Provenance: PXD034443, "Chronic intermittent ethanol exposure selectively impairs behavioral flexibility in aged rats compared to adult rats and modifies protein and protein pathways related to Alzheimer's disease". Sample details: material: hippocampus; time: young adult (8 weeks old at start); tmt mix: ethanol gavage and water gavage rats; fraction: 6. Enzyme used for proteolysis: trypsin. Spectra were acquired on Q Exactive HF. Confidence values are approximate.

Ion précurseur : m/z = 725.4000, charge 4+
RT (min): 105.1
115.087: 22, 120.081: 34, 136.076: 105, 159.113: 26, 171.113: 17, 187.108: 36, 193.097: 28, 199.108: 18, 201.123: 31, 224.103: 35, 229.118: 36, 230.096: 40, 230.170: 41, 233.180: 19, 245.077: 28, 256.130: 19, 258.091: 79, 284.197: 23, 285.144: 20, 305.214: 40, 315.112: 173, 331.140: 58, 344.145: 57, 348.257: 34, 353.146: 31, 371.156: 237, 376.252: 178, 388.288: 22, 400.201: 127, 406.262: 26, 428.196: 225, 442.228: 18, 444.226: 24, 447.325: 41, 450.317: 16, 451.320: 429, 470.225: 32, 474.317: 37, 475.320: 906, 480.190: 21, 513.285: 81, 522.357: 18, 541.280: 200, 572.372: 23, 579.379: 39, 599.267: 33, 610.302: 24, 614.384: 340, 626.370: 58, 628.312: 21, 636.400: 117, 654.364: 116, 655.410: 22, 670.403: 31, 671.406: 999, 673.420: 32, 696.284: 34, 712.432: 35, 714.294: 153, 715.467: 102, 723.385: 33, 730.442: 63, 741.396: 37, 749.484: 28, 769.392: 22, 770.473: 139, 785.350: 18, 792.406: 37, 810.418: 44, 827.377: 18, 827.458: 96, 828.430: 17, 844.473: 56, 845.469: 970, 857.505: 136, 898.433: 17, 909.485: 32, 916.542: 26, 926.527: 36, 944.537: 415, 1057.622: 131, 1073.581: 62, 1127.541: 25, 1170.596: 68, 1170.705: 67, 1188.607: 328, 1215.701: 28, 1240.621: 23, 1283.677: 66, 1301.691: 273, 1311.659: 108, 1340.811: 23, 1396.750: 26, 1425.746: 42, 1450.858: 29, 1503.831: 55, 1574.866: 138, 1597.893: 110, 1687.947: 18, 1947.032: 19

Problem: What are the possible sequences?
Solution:
* [+304.2071]-AVPTGDVEDLPC[+57.0215]GLLLSSVGYK[+304.2071], very strong, 99%

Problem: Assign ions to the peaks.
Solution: y3 (671.406) | b6 (845.469) | b2 (475.320) | y1 (451.320) | b7 (944.537) | y2 (614.384) | b9 (1188.607) | b10 (1301.691) | int. PTGD (371.156) | int. LPC[+57.0215]G (428.196) | int. PC[+57.0215]GLL (541.280) | b1 (376.252) | int. PC[+57.0215]G (315.112) | y4 (770.473) | y5 (857.505) | y7 (1057.622) | int. PC[+57.0215]GLLL (654.364) | y12 (1597.893) | Imm-Y (136.076) | b6-H2O (827.458) | int. PC[+57.0215] (258.091) | b9-H2O (1170.596) | y8 (1170.705) | b10-H2O (1283.677) | b5 (730.442) | b8 (1073.581) | int. DVE (344.145) | a2 (447.325) | int. PC[+57.0215]-CO (230.096) | tag ion (305.214) | int. VE (229.118) | int. SV (187.108) | b7-H2O (926.527) | b5-H2O (712.432) | a1 (348.257) | int. PTGDVE (599.267) | b4 (673.420) | int. PTGDV (470.225) | int. LS (201.123) | int. ED (245.077) | int. SV-CO (159.113) | a7 (916.542) | int. C[+57.0215]GLL (444.226) | y10 (1340.811) | int. GLL (284.197) | b3 (572.372) | b4-H2O (655.410) | int. PTG (256.130) | int. PT (199.108) | int. GL (171.113)

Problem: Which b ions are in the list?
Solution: b1, b2, b3, b4, b5, b6, b7, b8, b9 and b10.